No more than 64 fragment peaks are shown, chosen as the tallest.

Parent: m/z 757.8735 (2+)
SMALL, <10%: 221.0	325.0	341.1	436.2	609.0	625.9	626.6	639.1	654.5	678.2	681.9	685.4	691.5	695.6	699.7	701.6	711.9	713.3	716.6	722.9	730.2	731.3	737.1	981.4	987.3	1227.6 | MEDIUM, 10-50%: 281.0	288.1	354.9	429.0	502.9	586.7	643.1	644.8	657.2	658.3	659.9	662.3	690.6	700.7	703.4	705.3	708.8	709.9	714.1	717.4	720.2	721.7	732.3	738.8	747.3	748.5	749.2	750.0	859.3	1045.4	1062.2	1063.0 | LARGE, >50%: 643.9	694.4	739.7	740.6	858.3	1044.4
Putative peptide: LDNKGEPSEQELR - 0.99
Modified residues: none
Molecular formula: C62H103N19O25
Monoisotopic mass: 1513.7372 Da
Intensity explained: 34%
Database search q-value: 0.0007
Observed mass: 1513.732 Da
Peak identities:
y2	288.1
b3-18	325.0
y10(2+)	586.7
y11(2+)	643.9
b6	657.2
b6 iso1	658.3
precursor-18(2+)	749.2
y7	858.3
y7 iso1	859.3
y8	987.3
y9	1044.4
y9 iso1	1045.4
b11	1227.6

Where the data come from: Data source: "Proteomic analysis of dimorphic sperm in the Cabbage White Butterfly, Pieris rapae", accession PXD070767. Organism of origin: Pieris rapae rapae. For digestion, trypsin was used. Mass spectrometer Orbitrap Fusion Lumos, fragmentation CID. The fragment scans are low resolution (about ±0.5 m/z).